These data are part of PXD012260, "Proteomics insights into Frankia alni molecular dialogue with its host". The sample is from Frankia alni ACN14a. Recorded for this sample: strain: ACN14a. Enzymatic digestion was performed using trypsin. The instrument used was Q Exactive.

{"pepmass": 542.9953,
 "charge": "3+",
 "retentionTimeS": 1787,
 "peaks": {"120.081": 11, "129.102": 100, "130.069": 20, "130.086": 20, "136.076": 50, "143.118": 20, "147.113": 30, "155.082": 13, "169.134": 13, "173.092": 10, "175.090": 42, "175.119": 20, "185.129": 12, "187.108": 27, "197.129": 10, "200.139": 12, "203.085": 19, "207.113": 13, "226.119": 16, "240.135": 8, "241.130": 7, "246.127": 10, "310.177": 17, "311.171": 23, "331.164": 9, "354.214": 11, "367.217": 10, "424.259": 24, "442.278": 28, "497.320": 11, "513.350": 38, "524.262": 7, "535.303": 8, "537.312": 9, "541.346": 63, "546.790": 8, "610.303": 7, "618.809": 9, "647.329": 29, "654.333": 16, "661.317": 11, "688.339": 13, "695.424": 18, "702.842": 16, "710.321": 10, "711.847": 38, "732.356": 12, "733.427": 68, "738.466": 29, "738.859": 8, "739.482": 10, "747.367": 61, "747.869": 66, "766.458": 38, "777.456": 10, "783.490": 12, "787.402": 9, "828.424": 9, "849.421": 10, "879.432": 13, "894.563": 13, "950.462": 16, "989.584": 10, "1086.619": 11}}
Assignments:
147.113: y1+ +K
310.177: y2+ +Y
537.312: y4+ +NL
733.427: y6+ +PV
367.217: y6++
989.584: y9+ +GAK
1086.619: y10+ +P
442.278: b4+
541.346: b5+ +V
695.424: b7+ +PG
766.458: b8+ +A
894.563: b9+ +K
129.102: y1-H2O+
130.086: y1-NH3+
535.303: y10-NH3++
513.350: a5+
738.466: a8+
226.119: int. PGA
311.171: int. PVN
354.214: int. PGAK
424.259: int. PVNL
136.076: immonium Y
Candidate peptides:
  RALTVPGAKPVNLYK [99%]
Mods: none
Formula: C75H127N21O19
Precursor error: +1.4 ppm
Explained intensity: 48%
Bond coverage: 9 of 14
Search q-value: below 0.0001
Protein match: Proteasome accessory factor PafA2 (FRAAL2870, Q0RLU0)
Location: 118-132
Organism: Frankia alni